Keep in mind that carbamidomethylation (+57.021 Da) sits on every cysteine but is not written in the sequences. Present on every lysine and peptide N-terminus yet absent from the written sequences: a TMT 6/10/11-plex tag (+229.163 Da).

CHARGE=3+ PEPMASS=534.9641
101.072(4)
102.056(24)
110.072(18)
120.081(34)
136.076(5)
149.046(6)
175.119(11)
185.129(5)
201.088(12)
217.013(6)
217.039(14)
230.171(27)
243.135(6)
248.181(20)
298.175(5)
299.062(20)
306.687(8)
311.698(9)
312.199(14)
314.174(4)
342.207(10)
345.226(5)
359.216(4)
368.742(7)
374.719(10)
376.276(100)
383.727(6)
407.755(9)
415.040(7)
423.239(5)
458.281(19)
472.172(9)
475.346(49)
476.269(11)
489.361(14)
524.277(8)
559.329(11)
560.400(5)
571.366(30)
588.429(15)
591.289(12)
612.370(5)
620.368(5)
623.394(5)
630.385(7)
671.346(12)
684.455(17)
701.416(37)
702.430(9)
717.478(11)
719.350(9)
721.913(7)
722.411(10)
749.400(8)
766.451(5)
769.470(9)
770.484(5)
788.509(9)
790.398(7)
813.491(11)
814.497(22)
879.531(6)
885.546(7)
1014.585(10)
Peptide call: EVLLEAQDMAVR
How sure: 0.99
Modified residues: only the fixed ones
Theoretical neutral mass: 1601.8650 Da
Precursor error: +3.4 ppm
Matched intensity: 23%
Bond coverage: 10 of 11
Protein's organism: Rattus norvegicus
Precursor neutral mass: 1601.870 Da
Annotation:
imm. Q: 101.072
imm. E: 102.056
y1: 175.119
intact tag: 230.171
y3: 345.226
b1: 359.216
b2: 458.281
y4: 476.269
b3: 571.366
y5: 591.289
b4: 684.455
y6: 719.350
y7: 790.398
b5: 813.491

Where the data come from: Sample from Rattus norvegicus. Adenohypophysis lysed in 8 M urea, reduced, alkylated, trypsin digested, TMT labelled, high-pH reverse-phase fractionated, IMAC phosphopeptide enrichment; EASY-nLC 1200 nanoLC coupled to Q Exactive HF-X, DDA, MaxQuant. Protease: trypsin. Fragmentation technique: HCD.